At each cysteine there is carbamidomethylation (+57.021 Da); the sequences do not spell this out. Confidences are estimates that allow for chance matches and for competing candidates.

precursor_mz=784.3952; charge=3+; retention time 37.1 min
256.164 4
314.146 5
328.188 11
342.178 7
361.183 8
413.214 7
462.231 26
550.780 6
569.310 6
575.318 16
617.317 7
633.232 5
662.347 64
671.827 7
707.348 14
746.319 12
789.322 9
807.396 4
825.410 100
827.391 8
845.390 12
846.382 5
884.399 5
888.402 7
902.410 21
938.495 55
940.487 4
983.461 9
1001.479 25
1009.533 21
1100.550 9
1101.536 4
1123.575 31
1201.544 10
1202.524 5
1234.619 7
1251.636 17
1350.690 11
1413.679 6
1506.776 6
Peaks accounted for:
361.183 y3 +EGR
462.231 y4 +T
575.318 y5 +I
662.347 y6 +S
825.410 y7 +Y
938.495 y8 +L
1009.533 y9 +A
1123.575 y10 +N
1251.636 y11 +Q
1350.690 y12 +V
328.188 b3 +VID
746.319 b7
845.390 b8 +V
902.410 b9 +G
1001.479 b10 +V
1100.550 b11 +V
1413.679 b14 +QNA
807.396 y7-18
617.317 y11-18(2+)
884.399 b9-18
983.461 b10-18
256.164 internal VGV
314.146 internal QNA
342.178 internal VQN
413.214 internal VQNA
Proposed sequence: VIDSSEDVGVVQNALYSITEGR
Match confidence: secure
Elemental formula: C100H163N27O38
Precursor error: -0.6 ppm
Cleavages seen: 14 of 21
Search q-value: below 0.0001
Observed mass: 2350.164 Da
Order not fixed by the main ion series: V1-D3, S4-D7, E20-R22

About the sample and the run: The sample comes from Myxococcus xanthus DK 1622. Conditions of this sample: strain: DK1622 background; material: cells. Enzymatic digestion was performed using trypsin. Fragment spectra were generated by HCD and measured on Orbitrap Exploris 480.